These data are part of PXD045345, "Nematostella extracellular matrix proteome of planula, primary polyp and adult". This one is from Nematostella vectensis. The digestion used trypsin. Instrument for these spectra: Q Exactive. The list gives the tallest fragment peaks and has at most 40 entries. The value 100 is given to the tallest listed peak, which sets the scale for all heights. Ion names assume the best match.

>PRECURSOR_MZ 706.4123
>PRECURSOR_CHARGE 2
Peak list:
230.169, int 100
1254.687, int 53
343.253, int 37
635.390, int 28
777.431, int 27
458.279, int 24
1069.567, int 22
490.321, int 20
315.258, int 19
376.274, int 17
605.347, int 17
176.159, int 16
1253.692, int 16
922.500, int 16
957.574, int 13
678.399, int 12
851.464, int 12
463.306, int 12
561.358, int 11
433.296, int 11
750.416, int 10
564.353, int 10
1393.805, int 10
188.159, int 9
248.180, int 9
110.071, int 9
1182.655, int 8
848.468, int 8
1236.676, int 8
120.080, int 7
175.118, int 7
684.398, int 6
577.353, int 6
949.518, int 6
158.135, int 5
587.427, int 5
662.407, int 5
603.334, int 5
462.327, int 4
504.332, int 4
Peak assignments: 376.274 [y1] | 463.306 [y2] | 564.353 [y3] | 635.390 [y4] | 750.416 [y5] | 851.464 [y6] | 922.500 [y7] | 1069.567 [y8] | 343.253 [b1] | 490.321 [b2] | 561.358 [b3] | 662.407 [b4] | 777.431 [b5] | 848.468 [b6] | 949.518 [b7] | 315.258 [a1] | 462.327 [a2] | 120.080 [Imm-F] | 230.169 [cleaved tag]
Possible sequences:
1) (+229.16)-LFATDATSK(+229.16) | 99%
Modified residues: a TMT 6/10/11-plex tag on the N-terminus and a TMT 6/10/11-plex tag on K9
Chemical formula: C58[13C]8H108N12[15N]2O19
Mass error: -1.7 ppm
Explained intensity: 59%
Bond coverage: 8 of 8
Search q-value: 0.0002
Protein match: Carbamoyl-phosphate synthase (glutamine-hydrolyzing) (NEMVEDRAFT_v1g163805, A7RXC8)
Species: Nematostella vectensis